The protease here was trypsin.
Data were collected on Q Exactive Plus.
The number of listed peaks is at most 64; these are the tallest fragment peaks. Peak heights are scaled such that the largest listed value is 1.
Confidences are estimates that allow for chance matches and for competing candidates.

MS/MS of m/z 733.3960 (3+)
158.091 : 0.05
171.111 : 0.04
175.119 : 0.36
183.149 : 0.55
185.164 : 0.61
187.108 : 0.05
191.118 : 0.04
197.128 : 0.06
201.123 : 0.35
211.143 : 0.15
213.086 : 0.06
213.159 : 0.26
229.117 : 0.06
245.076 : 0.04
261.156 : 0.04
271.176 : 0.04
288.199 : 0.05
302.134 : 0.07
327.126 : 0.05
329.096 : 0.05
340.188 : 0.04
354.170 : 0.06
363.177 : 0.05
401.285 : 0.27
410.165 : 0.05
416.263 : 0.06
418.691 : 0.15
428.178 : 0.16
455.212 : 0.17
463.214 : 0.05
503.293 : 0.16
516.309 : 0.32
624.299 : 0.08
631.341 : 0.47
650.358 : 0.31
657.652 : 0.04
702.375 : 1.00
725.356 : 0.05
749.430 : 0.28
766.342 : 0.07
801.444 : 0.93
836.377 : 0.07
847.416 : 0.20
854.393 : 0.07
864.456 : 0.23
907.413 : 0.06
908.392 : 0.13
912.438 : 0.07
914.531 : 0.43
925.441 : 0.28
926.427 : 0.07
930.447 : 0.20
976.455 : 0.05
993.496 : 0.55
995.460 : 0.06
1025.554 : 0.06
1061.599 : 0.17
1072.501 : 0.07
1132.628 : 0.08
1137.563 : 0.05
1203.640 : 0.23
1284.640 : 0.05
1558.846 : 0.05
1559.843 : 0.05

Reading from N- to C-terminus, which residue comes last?
Arginine (R).

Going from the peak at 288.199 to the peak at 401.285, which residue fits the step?
The residue mass of leucine or isoleucine (L/I) is 113.084, which matches the gap of 113.086.

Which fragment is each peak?
158.09 (y1-17), 171.11 (VA internal), 175.12 (y1), 185.16 (a2), 197.13 (VP internal), 201.12 (VT internal), 213.09 (PD internal), 213.16 (b2), 229.12 (DI internal), 271.18 (y2-17), 288.20 (y2), 302.13 (TEA internal), 327.13 (PDN internal), 401.29 (y3), 428.18 (PDNT internal), 516.31 (y4), 624.30 (PDNTPV internal), 631.34 (y5), 702.38 (y6), 801.44 (y7), 914.53 (y8), 993.50 (y18^2+), 1061.60 (y9), 1132.63 (y10), 1137.56 (b11), 1284.64 (b12), 1558.85 (y14), 1559.84 (y14 isotope)

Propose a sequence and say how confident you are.
IVPDNTPVTEAFLVADDILR
P(correct): 99%

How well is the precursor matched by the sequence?
Calculated m/z: 733.3950; error: +1.4 ppm.

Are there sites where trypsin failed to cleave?
The peptide contains none.

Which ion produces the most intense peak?
It is y6 at m/z 702.375: the last 6 residues (ADDILR), charge 1+.